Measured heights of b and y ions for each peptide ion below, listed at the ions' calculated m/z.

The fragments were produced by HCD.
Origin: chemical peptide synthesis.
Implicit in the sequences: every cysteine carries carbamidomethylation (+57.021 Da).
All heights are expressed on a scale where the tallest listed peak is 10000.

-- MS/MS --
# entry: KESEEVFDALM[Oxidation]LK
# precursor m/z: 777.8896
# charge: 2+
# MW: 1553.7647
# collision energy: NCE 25
# m/z, intensidad, asignación
1426.677, 4790, y12
1408.667, 2113, b12
1297.634, 7889, y11
1295.582, 2254, b11
1210.602, 1268, y10
1148.547, 2395, b10
1081.560, 3239, y9
1035.463, 1690, b9
964.426, 6197, b8
952.517, 4508, y8
853.449, 8872, y7
849.399, 2254, b7
713.842, 423, y12++
706.380, 3803, y6
704.837, 704, b12++
702.330, 6902, b6
648.295, 2113, b11++
603.262, 3944, b5
591.353, 10000, y5
574.777, 704, b10++
520.316, 1972, y4
518.235, 564, b9++
474.219, 2675, b4
407.232, 3803, y3
345.177, 1408, b3
260.197, 4649, y2
258.145, 3239, b2
147.113, 3380, y1

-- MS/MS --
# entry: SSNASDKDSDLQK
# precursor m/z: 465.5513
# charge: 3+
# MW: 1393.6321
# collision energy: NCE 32
# m/z, intensidad, asignación
1035.495, 2700, y9
948.463, 1600, y8
705.341, 5400, y6
654.307, 1500, y12++
610.791, 6802, y11++
590.314, 3701, y5
553.770, 6602, y10++
518.251, 3201, y9++
417.222, 1100, y7++
388.255, 3301, y3
275.171, 1700, y2
175.071, 6499, b2
147.113, 10000, y1

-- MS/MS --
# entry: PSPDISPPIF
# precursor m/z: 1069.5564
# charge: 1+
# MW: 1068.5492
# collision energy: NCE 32
# m/z, intensidad, asignación
904.477, 300, b9
885.472, 300, y8
694.341, 300, b7
597.288, 700, b6
560.308, 500, y5
510.256, 700, b5
473.276, 10000, y4
397.172, 700, b4
376.223, 1000, y3
282.145, 500, b3
185.092, 600, b2

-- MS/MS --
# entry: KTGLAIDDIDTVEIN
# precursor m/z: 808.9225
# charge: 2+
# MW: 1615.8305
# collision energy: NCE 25
# m/z, intensidad, asignación
1484.784, 700, b14
1371.700, 10000, b13
1242.658, 4500, b12
1143.589, 2600, b11
1042.542, 1300, b10
927.515, 1600, b9
814.430, 600, b8
742.896, 1600, b14++
699.404, 800, b7
690.330, 200, y6
686.354, 9800, b13++
621.832, 2900, b12++
584.377, 2300, b6
575.304, 200, y5
572.298, 2700, b11++
521.774, 200, b10++
474.256, 500, y4
471.293, 900, b5
400.255, 800, b4
375.187, 2300, y3
246.145, 8398, y2
230.150, 200, b2
133.061, 4399, y1

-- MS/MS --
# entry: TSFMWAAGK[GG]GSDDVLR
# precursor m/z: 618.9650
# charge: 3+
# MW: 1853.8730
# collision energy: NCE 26
# m/z, intensidad, asignación
1388.692, 200, y12
1202.612, 1100, y11
1131.575, 1600, y10
1060.538, 1899, y9
1003.517, 500, y8
877.420, 1899, y15++
833.904, 7998, y14++
795.349, 300, b7
761.379, 6899, y7
760.370, 6001, y13++
724.312, 400, b6
704.357, 1200, y6
694.849, 10000, y12++
653.275, 400, b5
617.325, 1000, y5
601.810, 5400, y11++
566.291, 3201, y10++
530.773, 2900, y9++
502.262, 900, y8++
467.196, 700, b4
387.271, 400, y3
336.155, 1899, b3
288.203, 400, y2
189.087, 3000, b2
175.119, 600, y1

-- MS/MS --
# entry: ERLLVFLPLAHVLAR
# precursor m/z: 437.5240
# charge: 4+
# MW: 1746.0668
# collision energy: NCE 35
# m/z, intensidad, asignación
876.541, 1600, y8
871.540, 200, b7
779.489, 1801, y7
758.456, 4399, b6
731.469, 600, y13++
666.405, 4800, y6
611.388, 4500, b5
595.367, 2700, y5
512.319, 4299, b4
495.316, 800, y9++
458.309, 2500, y4
438.774, 10000, y8++
399.235, 1200, b3
390.248, 1600, y7++
359.240, 1500, y3
333.706, 2100, y6++
298.187, 2100, y5++
292.852, 1100, y8+++
286.151, 700, b2
246.156, 400, y2
175.119, 1000, y1

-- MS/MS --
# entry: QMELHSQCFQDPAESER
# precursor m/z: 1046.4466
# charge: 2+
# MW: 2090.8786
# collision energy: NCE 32
# m/z, intensidad, asignación
1703.744, 100, y14
1590.660, 600, y13
1453.601, 1899, y12
1404.567, 400, b11
1366.569, 600, y11
1289.540, 100, b10
1238.511, 800, y10
1161.482, 100, b9
1078.480, 600, y9
1014.413, 100, b8
931.412, 400, y8
916.897, 200, y15++
854.383, 200, b7
852.376, 400, y14++
803.353, 700, y7
795.834, 1200, y13++
786.832, 400, b13++
726.324, 400, b6
688.326, 10000, y6
639.292, 600, b5
591.273, 100, y5
520.236, 300, y4
502.233, 300, b4
391.194, 1100, y3
389.149, 800, b3
304.162, 200, y2
260.106, 500, b2
175.119, 1000, y1

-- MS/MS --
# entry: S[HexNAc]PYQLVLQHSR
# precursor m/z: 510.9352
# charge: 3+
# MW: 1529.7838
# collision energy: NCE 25
# m/z, intensidad, asignación
1143.627, 2300, y9
980.564, 3799, y8
852.505, 6899, y7
739.421, 8999, y6
640.353, 10000, y5
620.844, 4199, y10++
572.317, 7900, y9++
527.268, 5601, y4
490.785, 1600, y8++
426.756, 1300, y7++
399.210, 4800, y3
320.680, 300, y5++
262.151, 2500, y2
175.119, 1200, y1

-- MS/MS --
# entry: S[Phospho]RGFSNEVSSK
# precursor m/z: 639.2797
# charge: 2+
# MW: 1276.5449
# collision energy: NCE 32
# m/z, intensidad, asignación
957.383, 1200, b8
954.453, 1801, y9
897.431, 600, y8
858.314, 2600, b7
750.363, 600, y7
663.331, 600, y6
555.781, 3799, y10++
420.245, 3101, y4
321.177, 10000, y3
234.145, 7002, y2
147.113, 3999, y1

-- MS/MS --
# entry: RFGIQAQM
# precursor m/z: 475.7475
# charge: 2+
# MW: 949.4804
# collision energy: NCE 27
# m/z, intensidad, asignación
801.437, 6401, b7
673.378, 5698, b6
602.341, 10000, b5
477.213, 200, y4
474.282, 4600, b4
401.222, 200, b7++
361.198, 600, b3
349.154, 600, y3
337.193, 2600, b6++
304.177, 200, b2
301.674, 3101, b5++
278.117, 1000, y2
150.058, 4299, y1